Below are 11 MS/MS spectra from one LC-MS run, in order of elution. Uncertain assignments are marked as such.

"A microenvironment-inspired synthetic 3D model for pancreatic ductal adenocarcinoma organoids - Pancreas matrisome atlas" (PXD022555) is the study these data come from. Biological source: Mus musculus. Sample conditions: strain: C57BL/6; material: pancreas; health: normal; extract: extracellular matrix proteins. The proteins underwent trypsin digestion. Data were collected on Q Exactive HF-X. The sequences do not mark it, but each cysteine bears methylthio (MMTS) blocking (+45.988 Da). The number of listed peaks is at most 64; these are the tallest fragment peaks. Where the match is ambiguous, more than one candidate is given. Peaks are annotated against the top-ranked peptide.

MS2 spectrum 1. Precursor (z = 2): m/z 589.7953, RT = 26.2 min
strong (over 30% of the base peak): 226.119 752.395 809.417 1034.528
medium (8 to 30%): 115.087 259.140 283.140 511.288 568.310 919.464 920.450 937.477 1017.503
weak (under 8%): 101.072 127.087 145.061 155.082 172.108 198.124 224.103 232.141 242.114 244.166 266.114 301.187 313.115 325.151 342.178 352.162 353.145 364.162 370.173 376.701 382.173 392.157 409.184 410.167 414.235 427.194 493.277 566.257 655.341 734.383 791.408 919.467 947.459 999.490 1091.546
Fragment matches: none made
ID: no reliable match

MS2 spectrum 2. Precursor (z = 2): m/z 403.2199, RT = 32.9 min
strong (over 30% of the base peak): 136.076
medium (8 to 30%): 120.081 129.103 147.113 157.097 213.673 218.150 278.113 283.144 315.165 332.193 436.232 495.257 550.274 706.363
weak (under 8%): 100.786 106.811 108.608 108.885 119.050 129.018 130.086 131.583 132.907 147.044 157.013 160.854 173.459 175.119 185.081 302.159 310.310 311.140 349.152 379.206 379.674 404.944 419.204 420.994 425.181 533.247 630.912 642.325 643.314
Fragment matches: F immonium 120.081, a2 129.103, b2 157.097, y1 175.119, y3 379.206, y4-NH3 419.204, y4 436.232, y5-NH3 533.247, y5 550.274, y7 706.363
ID: VGVNGFGR
Probability: 95%
Formula: C35H56N12O10
Intensity explained: 29%
Bonds covered: 6 of 7

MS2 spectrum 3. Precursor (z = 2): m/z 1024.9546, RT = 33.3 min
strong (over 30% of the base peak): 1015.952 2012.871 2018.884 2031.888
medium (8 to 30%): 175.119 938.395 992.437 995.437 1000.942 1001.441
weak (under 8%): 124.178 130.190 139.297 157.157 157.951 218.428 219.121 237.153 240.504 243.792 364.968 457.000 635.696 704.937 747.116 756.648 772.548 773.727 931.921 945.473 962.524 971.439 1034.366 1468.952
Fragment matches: none made
ID: unknown

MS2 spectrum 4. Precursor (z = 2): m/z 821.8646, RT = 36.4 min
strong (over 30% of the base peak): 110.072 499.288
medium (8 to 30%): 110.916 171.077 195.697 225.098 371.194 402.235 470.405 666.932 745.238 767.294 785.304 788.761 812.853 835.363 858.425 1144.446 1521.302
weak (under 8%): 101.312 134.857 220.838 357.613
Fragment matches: H immonium 110.072, b2 225.098, y4 402.235, y5 499.288, b7-H2O 767.294, b7 785.304, parent-H2O^2 812.853, y8 858.425, b10 1144.446
ID: HSQTTDDPLCPPGTK
Probability: 90%
Formula: C67H107N19O25S2
Intensity explained: 68%
Bonds covered: 4 of 14

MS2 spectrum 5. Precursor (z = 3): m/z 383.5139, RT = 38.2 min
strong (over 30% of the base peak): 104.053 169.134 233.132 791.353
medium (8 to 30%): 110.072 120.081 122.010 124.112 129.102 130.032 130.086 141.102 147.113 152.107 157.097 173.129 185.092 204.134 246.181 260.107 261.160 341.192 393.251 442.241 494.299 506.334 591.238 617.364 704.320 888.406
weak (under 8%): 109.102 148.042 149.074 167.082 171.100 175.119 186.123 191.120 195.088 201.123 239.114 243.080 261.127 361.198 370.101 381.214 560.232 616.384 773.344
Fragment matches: M immonium 104.053, H immonium 110.072, y1-H2O 129.102, y1-NH3 130.086, y1 147.113, int PS-CO 157.097, int PS-H2O 167.082, y3^2 171.100, int SL-CO 173.129, int PS 185.092, y2-H2O 186.123, int HG 195.088, int SL 201.123, y2 204.134, a2 233.132, int TH 239.114, b2 261.127, y3 341.192, b4-CH4SO 381.214, y4 442.241, b5-CH4SO 494.299, y5 591.238, y6 704.320, y7-H2O 773.344, y7 791.353, y8 888.406
ID: M[+15.9949]IPSLCTHGK
Probability: 99%
Formula: C47H81N13O14S3
Intensity explained: 64%
Bonds covered: 8 of 9

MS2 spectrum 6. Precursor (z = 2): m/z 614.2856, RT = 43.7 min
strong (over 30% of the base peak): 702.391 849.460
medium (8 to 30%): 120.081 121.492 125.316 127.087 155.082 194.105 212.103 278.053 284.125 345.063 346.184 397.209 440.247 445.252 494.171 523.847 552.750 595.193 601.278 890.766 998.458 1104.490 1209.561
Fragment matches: F immonium 120.081, b3-H2O 212.103, y3 346.184, y4 445.252, y7 702.391, y8 849.460, y9 998.458
ID: AGTCFSGLVNGR
Probability: 90%
Formula: C50H82N16O16S2
Intensity explained: 51%
Bonds covered: 5 of 11

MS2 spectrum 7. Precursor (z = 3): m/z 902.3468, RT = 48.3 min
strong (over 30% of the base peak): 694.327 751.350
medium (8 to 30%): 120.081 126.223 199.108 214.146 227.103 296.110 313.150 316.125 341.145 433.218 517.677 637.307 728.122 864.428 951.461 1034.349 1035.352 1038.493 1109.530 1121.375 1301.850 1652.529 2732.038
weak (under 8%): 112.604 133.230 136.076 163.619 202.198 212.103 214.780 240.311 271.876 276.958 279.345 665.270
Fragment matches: Y immonium 136.076, b3 212.103, y2 296.110, a4 313.150, b4 341.145, y8^2 517.677, y8 1034.349, y8 M+1 1035.352, y9 1121.375
ID: GGPEPPASSEMDDNSLSPEACYECK
Probability: 60%
Could also be: none of these - 40%
Probably co-isolated: GGGGSFGYSYGGGSGGGFSASSLGGGFGGGSR, 3+, precursor 902.39. Ions: b5 316.125, y5 433.218, y7 637.307, y8 694.327, y9 751.350, y10 864.428, y11 951.461, y12 1038.493, y13 1109.530

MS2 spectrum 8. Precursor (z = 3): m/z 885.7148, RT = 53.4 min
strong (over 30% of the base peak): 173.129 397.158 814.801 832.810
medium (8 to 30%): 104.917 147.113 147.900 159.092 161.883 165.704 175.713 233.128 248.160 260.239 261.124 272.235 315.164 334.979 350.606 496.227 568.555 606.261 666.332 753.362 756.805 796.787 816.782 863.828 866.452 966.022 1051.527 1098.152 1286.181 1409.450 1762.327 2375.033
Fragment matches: y1 147.113, y2 248.160, y3 397.158, y4 496.227, y6 666.332, y7 753.362, y8 866.452, y10 1051.527
ID: TGPCFTVVSNQM[+15.9949]CQGQLSGIVCTK
Probability: 90%
Formula: C107H179N29O35S7
Intensity explained: 25%
Bonds covered: 8 of 23

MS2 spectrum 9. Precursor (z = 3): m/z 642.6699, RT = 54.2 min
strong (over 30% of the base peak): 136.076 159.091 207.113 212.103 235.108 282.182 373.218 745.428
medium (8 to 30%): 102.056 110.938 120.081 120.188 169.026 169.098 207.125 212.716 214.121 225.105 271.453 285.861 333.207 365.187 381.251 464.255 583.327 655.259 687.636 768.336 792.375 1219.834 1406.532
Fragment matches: Y immonium 136.076, a2 207.113, b2 235.108, int ALP 282.182, y3 365.187, y7^2 373.218, int PALV 381.251, y4 464.255, b6 655.259, y7 745.428, b7 768.336
ID: YAICSALAASALPALVMSK
Probability: 90%
Formula: C85H144N20O24S3
Intensity explained: 46%
Bonds covered: 6 of 18

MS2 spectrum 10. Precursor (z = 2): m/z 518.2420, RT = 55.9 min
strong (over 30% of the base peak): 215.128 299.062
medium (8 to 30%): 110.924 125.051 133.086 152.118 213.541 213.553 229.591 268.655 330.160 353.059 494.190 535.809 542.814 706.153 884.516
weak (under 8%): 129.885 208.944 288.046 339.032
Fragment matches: none made
ID: no confident match

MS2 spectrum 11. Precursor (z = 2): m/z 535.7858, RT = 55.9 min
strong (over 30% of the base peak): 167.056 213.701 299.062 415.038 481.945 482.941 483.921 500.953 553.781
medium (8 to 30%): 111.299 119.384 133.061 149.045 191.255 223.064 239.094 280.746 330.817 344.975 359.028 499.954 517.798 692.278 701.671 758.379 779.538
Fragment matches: none made
ID: not identified